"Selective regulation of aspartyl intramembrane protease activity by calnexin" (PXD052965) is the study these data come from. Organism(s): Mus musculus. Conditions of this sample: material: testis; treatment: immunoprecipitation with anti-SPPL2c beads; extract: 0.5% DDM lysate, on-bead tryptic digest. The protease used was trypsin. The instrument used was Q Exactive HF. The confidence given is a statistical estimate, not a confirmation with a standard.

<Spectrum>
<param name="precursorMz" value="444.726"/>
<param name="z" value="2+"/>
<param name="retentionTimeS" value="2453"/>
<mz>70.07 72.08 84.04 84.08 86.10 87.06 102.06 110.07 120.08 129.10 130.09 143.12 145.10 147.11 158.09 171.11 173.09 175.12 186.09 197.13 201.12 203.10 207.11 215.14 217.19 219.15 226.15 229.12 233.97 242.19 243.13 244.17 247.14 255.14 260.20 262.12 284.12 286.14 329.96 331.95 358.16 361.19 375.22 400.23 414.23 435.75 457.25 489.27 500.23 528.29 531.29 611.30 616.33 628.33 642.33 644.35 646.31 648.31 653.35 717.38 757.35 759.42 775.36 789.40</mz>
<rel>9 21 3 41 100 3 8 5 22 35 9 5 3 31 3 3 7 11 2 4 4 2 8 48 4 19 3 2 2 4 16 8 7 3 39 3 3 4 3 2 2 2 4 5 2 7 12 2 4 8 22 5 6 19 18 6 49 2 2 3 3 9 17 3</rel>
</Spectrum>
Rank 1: LEDELNR [low, 50%]; or LEDELGGR [very low, 25%]
More than one peptide fits the precursor and some of the fragments.
Explained peaks under the best match:
| m/z | ion |
|---|---|
| 84.04 | imm(E-H2O) |
| 86.10 | imm(L/I) |
| 87.06 | imm(N) |
| 102.06 | imm(E) |
| 158.09 | y1-NH3 |
| 175.12 | y1 |
| 215.14 | a2 |
| 243.13 | b2 |
| 358.16 | b3 |
| 531.29 | y4 |
| 646.31 | y5 |
| 757.35 | y6-H2O |
| 775.36 | y6 |